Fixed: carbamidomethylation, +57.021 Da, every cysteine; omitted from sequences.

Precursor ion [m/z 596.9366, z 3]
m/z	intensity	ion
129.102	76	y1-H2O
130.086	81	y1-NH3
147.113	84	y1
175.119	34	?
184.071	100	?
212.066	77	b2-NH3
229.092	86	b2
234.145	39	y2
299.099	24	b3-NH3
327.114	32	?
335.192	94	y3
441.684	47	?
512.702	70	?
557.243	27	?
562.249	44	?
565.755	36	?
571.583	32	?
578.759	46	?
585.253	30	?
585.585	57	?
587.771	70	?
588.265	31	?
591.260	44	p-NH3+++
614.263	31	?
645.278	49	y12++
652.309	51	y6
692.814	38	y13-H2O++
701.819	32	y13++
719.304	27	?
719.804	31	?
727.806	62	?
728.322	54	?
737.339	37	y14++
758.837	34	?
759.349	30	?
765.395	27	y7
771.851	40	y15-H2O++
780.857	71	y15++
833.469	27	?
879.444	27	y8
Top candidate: NNSAIDSGINLTTDTSK and a calcium ion in place of two protons (+37.947 Da), position not fixed by the fragments (90%)
Taxon: Mus musculus; Precursor neutral mass: 1787.788 Da

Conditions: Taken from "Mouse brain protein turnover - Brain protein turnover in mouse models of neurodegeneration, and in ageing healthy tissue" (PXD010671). Organism of origin: Mus musculus. Experimental condition: medium: heavy lysine (13C6-lysine) diet. Proteins were cut into peptides with trypsin. Tandem mass spectra were obtained on Q Exactive by means of HCD fragmentation.